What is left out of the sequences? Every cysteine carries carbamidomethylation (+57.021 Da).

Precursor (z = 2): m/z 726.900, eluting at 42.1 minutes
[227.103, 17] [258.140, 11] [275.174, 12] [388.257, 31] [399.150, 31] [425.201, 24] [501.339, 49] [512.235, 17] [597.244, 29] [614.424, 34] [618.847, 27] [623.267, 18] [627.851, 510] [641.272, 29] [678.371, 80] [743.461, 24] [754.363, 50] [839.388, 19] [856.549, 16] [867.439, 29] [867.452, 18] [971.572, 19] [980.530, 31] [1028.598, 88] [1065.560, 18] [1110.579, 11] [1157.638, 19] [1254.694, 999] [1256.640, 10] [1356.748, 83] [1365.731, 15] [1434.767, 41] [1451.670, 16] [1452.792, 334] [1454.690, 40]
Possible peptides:
1) PTPEGDLEILLQK	90%
PTMs: none | Formula: C65H109N15O22 | Share of listed intensity explained: 86% | Bonds covered: 11 of 12
Labelled peaks: int(PE) = 227.103 | y2-NH3 = 258.140 | y2 = 275.174 | y3 = 388.257 | int(PEGD) = 399.150 | b4 = 425.201 | y4 = 501.339 | int(PEGDL) = 512.235 | b6 = 597.244 | y5 = 614.424 | y11-H2O^2+ = 618.847 | y11^2+ = 627.851 | y12^2+ = 678.371 | y6 = 743.461 | b8 = 839.388 | y7 = 856.549 | y8 = 971.572 | y9 = 1028.598 | b10 = 1065.560 | y10 = 1157.638 | y11 = 1254.694 | prec = 1452.792

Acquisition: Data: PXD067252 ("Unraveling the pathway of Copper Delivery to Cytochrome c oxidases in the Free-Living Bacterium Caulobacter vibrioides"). Source species: Caulobacter vibrioides NA1000. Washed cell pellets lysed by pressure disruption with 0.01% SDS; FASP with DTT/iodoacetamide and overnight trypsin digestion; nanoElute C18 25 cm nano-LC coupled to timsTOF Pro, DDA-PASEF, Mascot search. Conditions of this sample: strain: NA1000; material: whole cells. Digested with trypsin. Mass spectrometer used: timsTOF Pro.